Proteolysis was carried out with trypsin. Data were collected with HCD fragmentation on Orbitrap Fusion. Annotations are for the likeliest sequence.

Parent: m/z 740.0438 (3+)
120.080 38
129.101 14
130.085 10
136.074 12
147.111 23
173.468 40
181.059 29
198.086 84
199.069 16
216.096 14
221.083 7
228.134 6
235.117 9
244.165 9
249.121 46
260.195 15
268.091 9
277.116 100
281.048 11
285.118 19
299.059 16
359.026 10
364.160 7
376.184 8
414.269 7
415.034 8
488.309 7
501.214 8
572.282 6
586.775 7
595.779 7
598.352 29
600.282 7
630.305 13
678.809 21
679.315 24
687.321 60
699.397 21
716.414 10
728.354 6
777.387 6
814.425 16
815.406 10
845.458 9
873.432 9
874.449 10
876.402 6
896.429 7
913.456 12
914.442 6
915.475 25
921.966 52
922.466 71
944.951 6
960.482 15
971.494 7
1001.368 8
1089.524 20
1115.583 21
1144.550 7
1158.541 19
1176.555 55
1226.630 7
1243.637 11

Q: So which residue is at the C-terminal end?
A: Lysine, symbol K.

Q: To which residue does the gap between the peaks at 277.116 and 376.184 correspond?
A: Delta = 99.068; match: valine (V) (residue mass 99.068).

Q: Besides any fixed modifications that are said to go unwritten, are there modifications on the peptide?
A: No, none to report.

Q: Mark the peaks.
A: y1 +K = 147.11; y2 +L = 260.20; y4 +GP = 414.27; y6 +PS = 598.35; y7 +T = 699.40; y8 +D = 814.43; y9 +T = 915.48; y11 +SL = 1115.58; y12 +Q = 1243.64; y16++ = 873.43; y17++ +P = 921.97; y18++ +V = 971.49; b2 +FE = 277.12; b3 +V = 376.18; b7 = 876.40; b10++ +VQS = 595.78; y1-H2O = 129.10; y1-NH3 = 130.09; y12-NH3 = 1226.63; y17-NH3++ = 913.46; b10-H2O++ = 586.78; a2 = 249.12; int(PHE) = 364.16; int(PHEH) = 501.21; int(PHEHV) = 600.28; Imm-F = 120.08; y17++ iso1 = 922.47

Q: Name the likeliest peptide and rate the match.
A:
1. FEVPHEHVQSLTDTPSGPLK (confidence 99%)

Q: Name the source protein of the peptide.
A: alpha-glucosidase (ROHU_027176, A0A498MAV4), residues 157 to 176 (shared; other genes: 1).

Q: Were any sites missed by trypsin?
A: Missed sites: 0.

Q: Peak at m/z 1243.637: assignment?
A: Assignment for m/z 1243.637: y12, i.e. the last 12 residues (QSLTDTPSGPLK), charge 1+.